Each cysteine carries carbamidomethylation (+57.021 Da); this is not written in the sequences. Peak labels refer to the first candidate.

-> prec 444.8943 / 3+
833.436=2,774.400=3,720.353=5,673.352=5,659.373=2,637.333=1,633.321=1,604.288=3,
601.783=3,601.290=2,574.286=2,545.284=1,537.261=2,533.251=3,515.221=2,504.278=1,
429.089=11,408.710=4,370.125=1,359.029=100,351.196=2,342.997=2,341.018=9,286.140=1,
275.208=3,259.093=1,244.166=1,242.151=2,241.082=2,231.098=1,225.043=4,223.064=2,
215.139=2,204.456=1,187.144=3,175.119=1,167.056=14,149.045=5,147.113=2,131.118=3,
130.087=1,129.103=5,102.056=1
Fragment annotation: 129.103 (y1-18), 720.353 (y6), 408.710 (y7-17^2), 601.783 (y10-17^2), 275.208 (y2), 242.151 (b2), 147.113 (y1), 537.261 (y9-18^2), 833.436 (y7), 601.290 (y10-18^2), 102.056 (immonium E), 504.278 (y4), 633.321 (y5), 130.087 (y1-17)
Best candidate: LQEELSENDKK 90%
Error: +3.1 ppm; Explained intensity: 15%; Bonds covered: 7 of 10; Protein: Structural maintenance of chromosomes protein 2 (SMC2, O95347); Observed mass: 1331.661 Da; Residues the ladder does not order: L1-Q2, N8-D9

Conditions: Organism: Homo sapiens. Experimental condition: strain: NB4; material: cells; extract: neutravidin pulldown of biotinylated proteins; method: BioID, label-free DDA, Q Exactive HF-X. The digesting enzyme was trypsin. These are HCD spectra.